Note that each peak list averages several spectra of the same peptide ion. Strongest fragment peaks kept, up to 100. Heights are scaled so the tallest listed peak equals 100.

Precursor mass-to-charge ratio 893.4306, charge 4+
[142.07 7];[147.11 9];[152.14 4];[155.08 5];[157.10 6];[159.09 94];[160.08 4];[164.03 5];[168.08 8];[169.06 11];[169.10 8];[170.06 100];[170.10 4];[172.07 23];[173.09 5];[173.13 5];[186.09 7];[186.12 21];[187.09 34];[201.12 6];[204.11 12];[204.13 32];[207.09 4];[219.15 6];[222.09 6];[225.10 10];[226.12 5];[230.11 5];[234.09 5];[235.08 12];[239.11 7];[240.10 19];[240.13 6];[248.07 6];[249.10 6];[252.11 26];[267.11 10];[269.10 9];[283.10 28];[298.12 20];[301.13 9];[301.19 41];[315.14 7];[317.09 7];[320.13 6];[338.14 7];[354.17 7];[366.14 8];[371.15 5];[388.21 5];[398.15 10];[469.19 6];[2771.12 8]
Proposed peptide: WQQGNVFSC[Carbamidomethyl]SVMHEALHNHYTQKSLSLSPGK (0.60)
Fragment ions:
147.11,y1
204.13,y2
301.19,y3
388.21,y4
315.14,b2
186.12,y2-H2O
298.12,b2-NH3
320.13,HEA-H2O internal
338.14,HEA internal
398.15,MHE internal
469.19,MHEA internal
159.09,immonium W

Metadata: Fragmentation technique: HCD.